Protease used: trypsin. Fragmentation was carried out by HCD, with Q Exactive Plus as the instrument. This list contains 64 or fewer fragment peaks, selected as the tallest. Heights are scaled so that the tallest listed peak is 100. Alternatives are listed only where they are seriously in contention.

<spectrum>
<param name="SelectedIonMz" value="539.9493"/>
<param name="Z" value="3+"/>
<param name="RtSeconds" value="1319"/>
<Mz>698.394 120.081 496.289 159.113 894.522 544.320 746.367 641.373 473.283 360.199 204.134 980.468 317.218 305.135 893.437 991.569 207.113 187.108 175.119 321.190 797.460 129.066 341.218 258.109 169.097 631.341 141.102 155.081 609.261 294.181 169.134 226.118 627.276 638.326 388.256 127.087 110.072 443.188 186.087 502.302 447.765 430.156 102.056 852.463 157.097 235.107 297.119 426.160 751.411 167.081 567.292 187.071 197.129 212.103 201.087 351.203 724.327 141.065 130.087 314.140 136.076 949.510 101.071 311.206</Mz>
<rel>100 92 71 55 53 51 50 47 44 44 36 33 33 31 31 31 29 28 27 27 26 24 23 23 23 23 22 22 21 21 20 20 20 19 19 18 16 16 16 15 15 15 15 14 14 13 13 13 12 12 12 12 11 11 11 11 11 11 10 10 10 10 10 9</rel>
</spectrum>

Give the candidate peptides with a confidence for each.
AGEANPSPPVGPALGQR
Match probability: 99%

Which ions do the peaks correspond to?
698.394 = y7; 496.289 = y10^2+; 894.522 = y9; 544.320 = y5; 641.373 = y6; 473.283 = y4; 360.199 = y3; 991.569 = y10; 175.119 = y1; 321.190 = y6^2+; 797.460 = y8; 129.066 = b2; 258.109 = b3; 169.097 = int PA; 141.102 = int PA-CO; 155.081 = int GP; 609.261 = b7-H2O; 294.181 = int PPV; 169.134 = int PV-CO; 226.118 = int GPA; 627.276 = b7; 127.087 = int GP-CO; 443.188 = b5; 186.087 = int AN; 447.765 = y9^2+; 102.056 = immonium E; 157.097 = int VG; 426.160 = b5-NH3; 187.071 = int GE; 197.129 = int PV; 212.103 = int NP; 201.087 = int EA; 351.203 = int PPVG; 724.327 = b8; 101.071 = a2

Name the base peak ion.
What appears at m/z 698.394 is y7, namely the last 7 residues (GPALGQR), charge 1+.

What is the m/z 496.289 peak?
The ion y10^2+ accounts for m/z 496.289: the last 10 residues (PPVGPALGQR), charge 2+.